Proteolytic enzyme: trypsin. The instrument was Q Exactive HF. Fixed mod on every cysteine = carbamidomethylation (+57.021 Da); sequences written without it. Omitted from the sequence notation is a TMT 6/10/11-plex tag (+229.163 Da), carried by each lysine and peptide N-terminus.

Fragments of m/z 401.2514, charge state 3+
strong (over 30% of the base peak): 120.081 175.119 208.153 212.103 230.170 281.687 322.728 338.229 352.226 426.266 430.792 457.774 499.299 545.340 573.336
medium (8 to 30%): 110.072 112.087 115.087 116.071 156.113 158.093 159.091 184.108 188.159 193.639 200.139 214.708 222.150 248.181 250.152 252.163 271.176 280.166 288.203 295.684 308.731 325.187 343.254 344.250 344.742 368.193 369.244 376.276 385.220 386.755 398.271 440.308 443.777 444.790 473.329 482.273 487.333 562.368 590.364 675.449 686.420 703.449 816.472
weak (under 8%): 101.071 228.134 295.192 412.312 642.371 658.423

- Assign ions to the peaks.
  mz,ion
112.087,imm. R-NH3
120.081,imm. F
158.093,y1-NH3
175.119,y1
184.108,internal PN-CO
193.639,b1(2+)
200.139,internal NI-CO
212.103,internal PN
222.150,b2(2+)
228.134,internal NI
230.170,cleaved tag
250.152,y4(2+)
271.176,y2-NH3
288.203,y2
295.684,b3(2+)
325.187,internal IPN
352.226,b4(2+)
385.220,y3-NH3
426.266,b2-NH3
457.774,b6(2+)
482.273,y4-NH3
499.299,y4
562.368,a3
573.336,b3-NH3
590.364,b3
675.449,a4
686.420,b4-NH3
703.449,b4
816.472,y7

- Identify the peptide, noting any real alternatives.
  1. RGFIPNIR, probability 99%

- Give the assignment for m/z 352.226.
  m/z 352.226 represents b4(2+), namely the first 4 residues (RGFI), charge 2+.

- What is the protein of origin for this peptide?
  Fibrillin-1 (Fbn1, Q61554), residues 233 to 240; the same sequence is also encoded elsewhere (other genes: 1).

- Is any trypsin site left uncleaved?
  The enzyme failed to cut after R1, giving a count of 1.